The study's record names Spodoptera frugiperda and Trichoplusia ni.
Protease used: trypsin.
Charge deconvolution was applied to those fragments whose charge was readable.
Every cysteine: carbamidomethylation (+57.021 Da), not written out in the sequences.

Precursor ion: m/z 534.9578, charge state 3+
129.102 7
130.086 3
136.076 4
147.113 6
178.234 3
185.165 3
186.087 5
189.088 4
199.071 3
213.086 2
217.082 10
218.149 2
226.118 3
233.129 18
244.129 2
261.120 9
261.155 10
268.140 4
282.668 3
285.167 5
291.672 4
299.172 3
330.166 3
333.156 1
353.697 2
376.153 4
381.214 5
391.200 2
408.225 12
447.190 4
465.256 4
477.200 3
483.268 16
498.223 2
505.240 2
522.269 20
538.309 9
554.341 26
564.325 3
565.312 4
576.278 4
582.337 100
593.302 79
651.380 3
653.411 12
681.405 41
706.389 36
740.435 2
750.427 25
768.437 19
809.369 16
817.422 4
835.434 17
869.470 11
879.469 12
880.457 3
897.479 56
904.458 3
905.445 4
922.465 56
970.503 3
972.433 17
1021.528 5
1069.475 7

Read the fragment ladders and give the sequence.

For precursor m/z 534.9578 and charge 3+: neutral mass 1601.852 Da.

y series, C-terminal residue first, counted from water plus a proton (19.018):
y1 147.113: +128.095 = K
y2 261.155: +114.042 = N
y3 408.225: +147.070 = F
y4 522.269: +114.044 = N
y5 593.302: +71.033 = A
y6 706.389: +113.087 = L/I
y7 835.434: +129.045 = E
y8 922.465: +87.031 = S
y9 1021.528: +99.063 = V
Interval from the last y ion to the full peptide (MH+): 581.33 = unidentified residues

Reading from the N-terminal end, the b series starts at a proton (1.007):
b2 285.167: +284.160 = possibly Q + R
b4 483.268: +198.101 = possibly P + T
b5 582.337: +99.069 = V
b6 681.405: +99.068 = V
b7 768.437: +87.032 = S
b8 897.479: +129.042 = E

What the steps support is (284.160 Da)(198.101 Da)VVSELANFNK; they leave the rest open. I and L are not distinguished.

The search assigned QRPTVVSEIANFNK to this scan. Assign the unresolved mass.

284.160 = QR (calculated 284.160)
198.101 = PT (calculated 198.100)
Calculated mass 1601.853 Da; observed 1601.852 Da.

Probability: 99%
Marked peaks:
582.337 → b5
593.302 → y5
897.479 → b8
922.465 → y8
681.405 → b6
706.389 → y6
554.341 → a5
750.427 → b7-H2O
522.269 → y4
768.437 → b7
233.129 → b4-H2O²⁺
835.434 → y7
483.268 → b4
653.411 → a6
408.225 → y3
879.469 → b8-H2O
261.155 → y2
217.082 → int(SE)
129.102 → y1-H2O
147.113 → y1
1021.528 → y9
285.167 → b2
186.087 → int(AN)
189.088 → int(SE-CO)
905.445 → y8-NH3
465.256 → b4-H2O
576.278 → y5-NH3
291.672 → b5²⁺
565.312 → b5-NH3
817.422 → y7-H2O
268.140 → b2-NH3
880.457 → b8-NH3
904.458 → y8-H2O
130.086 → y1-NH3
299.172 → int(IAN)
330.166 → int(SEI)
199.071 → int(SE-H2O)
282.668 → b5-H2O²⁺
564.325 → b5-H2O
353.697 → y6²⁺
244.129 → y2-NH3
391.200 → y3-NH3
505.240 → y4-NH3
333.156 → int(ANF)